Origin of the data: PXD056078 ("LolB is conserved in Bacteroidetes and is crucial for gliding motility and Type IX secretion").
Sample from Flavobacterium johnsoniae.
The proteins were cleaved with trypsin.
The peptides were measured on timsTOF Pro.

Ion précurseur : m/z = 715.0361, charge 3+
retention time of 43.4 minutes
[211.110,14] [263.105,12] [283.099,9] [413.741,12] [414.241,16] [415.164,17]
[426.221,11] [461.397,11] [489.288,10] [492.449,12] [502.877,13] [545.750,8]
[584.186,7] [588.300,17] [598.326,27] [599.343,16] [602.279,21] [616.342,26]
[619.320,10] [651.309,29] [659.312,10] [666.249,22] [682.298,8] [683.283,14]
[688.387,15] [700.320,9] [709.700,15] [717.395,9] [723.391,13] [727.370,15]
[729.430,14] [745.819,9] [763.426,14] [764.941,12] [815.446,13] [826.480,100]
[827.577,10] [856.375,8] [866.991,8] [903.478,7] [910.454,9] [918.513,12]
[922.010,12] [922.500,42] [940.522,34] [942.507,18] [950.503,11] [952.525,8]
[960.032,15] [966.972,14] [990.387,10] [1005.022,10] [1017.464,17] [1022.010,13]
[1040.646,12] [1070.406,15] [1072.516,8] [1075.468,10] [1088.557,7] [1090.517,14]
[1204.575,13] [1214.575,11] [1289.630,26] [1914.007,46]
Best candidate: NDANWVKFDINPIQNNIK (high)
Calculated mass: 2142.0858 Da | Error: +0.3 ppm | Backbone bonds with an ion: 8 of 17 | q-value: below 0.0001 | Neutral mass: 2142.086 Da | Residues whose order the peaks leave open: N1-D2, W5-D9, Q14-K18
Labelled peaks:
616.342	y(5)
729.430	y(6) +I
826.480	y(7) +P
413.741	y(7)^2
940.522	y(8) +N
922.010	y(15)^2
1914.007	y(16) +A
415.164	b(4)
1090.517	b(9)
545.750	b(9)^2
659.312	b(11)^2 +IN
763.426	y(13)-NH3^2
283.099	b(3)-H2O
682.298	b(6)-H2O
683.283	b(6)-NH3